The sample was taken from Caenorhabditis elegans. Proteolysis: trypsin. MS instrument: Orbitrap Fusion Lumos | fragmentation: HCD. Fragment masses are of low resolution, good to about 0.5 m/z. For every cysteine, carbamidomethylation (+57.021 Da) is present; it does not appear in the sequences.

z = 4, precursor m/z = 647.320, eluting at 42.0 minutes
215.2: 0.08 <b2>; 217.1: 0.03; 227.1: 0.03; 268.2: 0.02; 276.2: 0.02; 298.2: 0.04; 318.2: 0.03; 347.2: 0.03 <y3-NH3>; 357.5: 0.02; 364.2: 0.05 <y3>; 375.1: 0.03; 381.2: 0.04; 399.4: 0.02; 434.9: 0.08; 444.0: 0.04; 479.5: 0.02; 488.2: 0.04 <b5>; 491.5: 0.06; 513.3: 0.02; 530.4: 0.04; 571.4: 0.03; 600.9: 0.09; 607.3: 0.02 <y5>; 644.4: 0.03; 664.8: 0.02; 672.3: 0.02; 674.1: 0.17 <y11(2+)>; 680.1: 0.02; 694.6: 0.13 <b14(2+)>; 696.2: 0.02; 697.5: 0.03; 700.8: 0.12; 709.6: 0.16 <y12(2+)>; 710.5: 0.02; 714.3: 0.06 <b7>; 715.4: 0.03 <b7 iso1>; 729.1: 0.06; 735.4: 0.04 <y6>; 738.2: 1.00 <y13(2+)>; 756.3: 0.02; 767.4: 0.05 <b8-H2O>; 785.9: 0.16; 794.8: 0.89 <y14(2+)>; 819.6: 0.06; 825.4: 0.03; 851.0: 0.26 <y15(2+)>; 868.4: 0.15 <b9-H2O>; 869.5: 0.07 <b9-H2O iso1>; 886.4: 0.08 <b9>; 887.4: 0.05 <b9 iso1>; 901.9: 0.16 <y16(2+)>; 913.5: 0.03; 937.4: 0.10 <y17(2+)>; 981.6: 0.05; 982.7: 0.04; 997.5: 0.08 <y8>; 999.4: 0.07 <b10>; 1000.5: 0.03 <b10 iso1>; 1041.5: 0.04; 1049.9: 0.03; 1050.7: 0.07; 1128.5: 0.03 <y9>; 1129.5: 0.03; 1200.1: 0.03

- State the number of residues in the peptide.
  It contains 24 residues.

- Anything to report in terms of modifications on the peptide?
  No, none to report.

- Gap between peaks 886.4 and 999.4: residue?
  Between the peaks lies a gap of 113.0, matching leucine or isoleucine (L/I), for which the residue mass is 113.1.

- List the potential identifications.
  LTGTDPEATIIGAFAMFDKKDCGK, 99%

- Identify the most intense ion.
  m/z 738.2 represents y13(2+), namely the last 13 residues (GAFAMFDKKDCGK), charge 2+.

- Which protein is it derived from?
  Myosin regulatory light chain 1 (mlc-1, P19625), residues 89 to 112.

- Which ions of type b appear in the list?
  b2, b5, b7, b9, b10 and b14.

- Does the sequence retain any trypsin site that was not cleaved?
  2 in total, after K19 and K20.